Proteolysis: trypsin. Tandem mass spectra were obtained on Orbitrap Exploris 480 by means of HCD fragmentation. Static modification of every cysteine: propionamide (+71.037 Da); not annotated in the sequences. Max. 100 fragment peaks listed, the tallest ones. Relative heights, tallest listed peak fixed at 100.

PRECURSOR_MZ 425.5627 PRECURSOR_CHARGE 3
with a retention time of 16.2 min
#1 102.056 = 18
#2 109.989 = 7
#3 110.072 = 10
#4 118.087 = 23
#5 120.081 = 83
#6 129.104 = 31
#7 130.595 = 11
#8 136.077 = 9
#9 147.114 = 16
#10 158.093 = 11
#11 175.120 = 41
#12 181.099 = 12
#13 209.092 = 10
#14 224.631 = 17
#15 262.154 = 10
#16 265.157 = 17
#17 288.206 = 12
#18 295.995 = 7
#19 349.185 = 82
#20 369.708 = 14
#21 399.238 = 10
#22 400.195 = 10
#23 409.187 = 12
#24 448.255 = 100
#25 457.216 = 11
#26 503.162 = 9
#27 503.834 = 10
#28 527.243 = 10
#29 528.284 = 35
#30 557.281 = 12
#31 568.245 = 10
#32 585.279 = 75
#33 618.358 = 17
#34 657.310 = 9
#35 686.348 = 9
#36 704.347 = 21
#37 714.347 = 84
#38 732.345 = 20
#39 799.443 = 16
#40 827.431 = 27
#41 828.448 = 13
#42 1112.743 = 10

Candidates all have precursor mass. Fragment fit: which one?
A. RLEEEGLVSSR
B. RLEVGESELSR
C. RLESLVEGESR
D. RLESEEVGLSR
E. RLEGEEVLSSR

Final answer: A, RLEEEGLVSSR. Matched b and y ions per candidate: 10 for A, 3 for B, 3 for C, 3 for D and 5 for E.

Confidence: almost certain, 99%
Fragment assignments: 102.056 = imm. E, 158.093 = y1-NH3+, 175.120 = y1+, 224.631 = y4++, 262.154 = y2+, 349.185 = y3+, 399.238 = b3+, 448.255 = y4+, 528.284 = b4+, 618.358 = y6+, 686.348 = a6+, 714.347 = b6+, 827.431 = b7+